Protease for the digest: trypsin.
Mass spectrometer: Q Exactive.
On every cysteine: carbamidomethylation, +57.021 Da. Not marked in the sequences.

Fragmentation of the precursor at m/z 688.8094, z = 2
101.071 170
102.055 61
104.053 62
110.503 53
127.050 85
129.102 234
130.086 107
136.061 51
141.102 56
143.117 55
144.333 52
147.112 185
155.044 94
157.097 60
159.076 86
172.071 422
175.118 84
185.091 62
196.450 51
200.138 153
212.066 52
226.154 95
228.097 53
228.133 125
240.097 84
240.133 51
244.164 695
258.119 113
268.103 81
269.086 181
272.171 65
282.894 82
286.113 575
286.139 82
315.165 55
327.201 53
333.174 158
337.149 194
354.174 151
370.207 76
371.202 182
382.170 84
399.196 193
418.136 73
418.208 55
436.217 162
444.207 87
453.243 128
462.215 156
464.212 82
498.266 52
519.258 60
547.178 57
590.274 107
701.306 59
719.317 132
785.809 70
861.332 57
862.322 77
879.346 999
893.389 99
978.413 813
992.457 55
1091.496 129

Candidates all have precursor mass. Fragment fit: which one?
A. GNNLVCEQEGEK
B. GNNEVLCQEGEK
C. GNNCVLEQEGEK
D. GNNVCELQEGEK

A = GNNLVCEQEGEK. Matched b and y fragment ions: 12 for A, 7 for B, 8 for C and 7 for D.

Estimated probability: 99%
Ions assigned:
147.112: y1
333.174: y3
462.215: y4
590.274: y5
719.317: y6
879.346: y7
978.413: y8
1091.496: y9
172.071: b2
286.113: b3
399.196: b4
498.266: b5
129.102: y1-H2O
130.086: y1-NH3
315.165: y3-H2O
444.207: y4-H2O
701.306: y6-H2O
861.332: y7-H2O
862.322: y7-NH3
155.044: b2-NH3
268.103: b3-H2O
269.086: b3-NH3
382.170: b4-NH3
258.119: a3
371.202: a4
200.138: NL-CO internal
228.133: NL internal
327.201: NLV internal
418.136: CEQ internal
547.178: CEQE internal
101.071: Q immonium
102.055: E immonium